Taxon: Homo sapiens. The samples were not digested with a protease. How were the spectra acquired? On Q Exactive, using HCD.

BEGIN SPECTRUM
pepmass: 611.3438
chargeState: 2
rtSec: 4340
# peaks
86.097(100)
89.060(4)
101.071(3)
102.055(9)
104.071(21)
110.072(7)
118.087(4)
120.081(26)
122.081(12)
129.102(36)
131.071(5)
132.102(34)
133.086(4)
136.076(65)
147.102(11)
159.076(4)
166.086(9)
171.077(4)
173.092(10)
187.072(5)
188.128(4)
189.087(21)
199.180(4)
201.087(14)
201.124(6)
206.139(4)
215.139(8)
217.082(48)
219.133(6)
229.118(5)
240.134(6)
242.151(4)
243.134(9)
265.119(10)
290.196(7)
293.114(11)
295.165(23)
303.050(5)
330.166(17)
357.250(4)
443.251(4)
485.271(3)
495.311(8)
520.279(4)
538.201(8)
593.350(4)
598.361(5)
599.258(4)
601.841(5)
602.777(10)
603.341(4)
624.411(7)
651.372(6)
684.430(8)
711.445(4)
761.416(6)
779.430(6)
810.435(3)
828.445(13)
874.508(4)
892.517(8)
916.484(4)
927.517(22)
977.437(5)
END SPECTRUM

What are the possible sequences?
SEILQKEVYL, probability 90%

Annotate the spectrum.
86.097: imm(L/I) | 101.071: imm(Q) | 102.055: imm(E) | 132.102: y1 | 136.076: imm(Y) | 189.087: a2 | 201.124: int EV-CO | 215.139: int EI-CO | 217.082: b2 | 229.118: int EV | 242.151: int LQ | 243.134: int EI | 295.165: y2 | 330.166: b3 | 443.251: b4 | 485.271: int QKEV | 520.279: int KEVY | 651.372: y5 | 761.416: y6-H2O | 779.430: y6 | 810.435: b7-H2O | 828.445: b7 | 874.508: y7-H2O | 892.517: y7 | 927.517: b8

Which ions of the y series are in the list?
y1, y2, y5, y6 and y7.

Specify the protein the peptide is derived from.
Vacuolar protein sorting-associated protein 45 (VPS45, Q9NRW7), residues 42 to 51.

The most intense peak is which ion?
The peak at m/z 86.097 is the ion imm(L/I), which here means the immonium ion of leucine or isoleucine.